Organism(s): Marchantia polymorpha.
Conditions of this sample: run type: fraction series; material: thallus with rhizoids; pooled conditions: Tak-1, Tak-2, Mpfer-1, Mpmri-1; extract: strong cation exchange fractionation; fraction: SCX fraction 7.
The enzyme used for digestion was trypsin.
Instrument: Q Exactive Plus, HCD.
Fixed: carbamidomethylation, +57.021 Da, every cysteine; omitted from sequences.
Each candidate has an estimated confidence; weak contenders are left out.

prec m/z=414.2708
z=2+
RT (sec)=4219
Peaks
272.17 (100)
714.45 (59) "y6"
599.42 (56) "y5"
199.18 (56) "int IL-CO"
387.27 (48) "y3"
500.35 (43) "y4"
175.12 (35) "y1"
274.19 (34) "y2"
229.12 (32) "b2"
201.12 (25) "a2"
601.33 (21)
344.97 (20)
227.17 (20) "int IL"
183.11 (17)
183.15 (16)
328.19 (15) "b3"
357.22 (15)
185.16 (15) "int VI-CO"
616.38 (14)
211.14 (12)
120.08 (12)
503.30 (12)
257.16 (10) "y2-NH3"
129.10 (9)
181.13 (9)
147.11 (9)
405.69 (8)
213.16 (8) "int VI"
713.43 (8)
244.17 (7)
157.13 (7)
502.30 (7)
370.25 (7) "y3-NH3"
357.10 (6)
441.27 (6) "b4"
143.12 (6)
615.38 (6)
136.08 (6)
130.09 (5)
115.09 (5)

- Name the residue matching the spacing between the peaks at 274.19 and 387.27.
  Spacing 113.08 -> leucine or isoleucine (L/I), residue mass 113.08.

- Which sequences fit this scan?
  LDVILVR
How sure: confident

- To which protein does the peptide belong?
  Small ribosomal subunit protein uS4m (RPS4, P26866), residues 90 to 96.

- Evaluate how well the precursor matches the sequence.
  With a calculated m/z of 414.2711, the error comes to -0.7 ppm.

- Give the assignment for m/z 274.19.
  Peak at m/z 274.19, assigned y2: the last 2 residues (VR), charge 1+.

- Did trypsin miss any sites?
  No, none.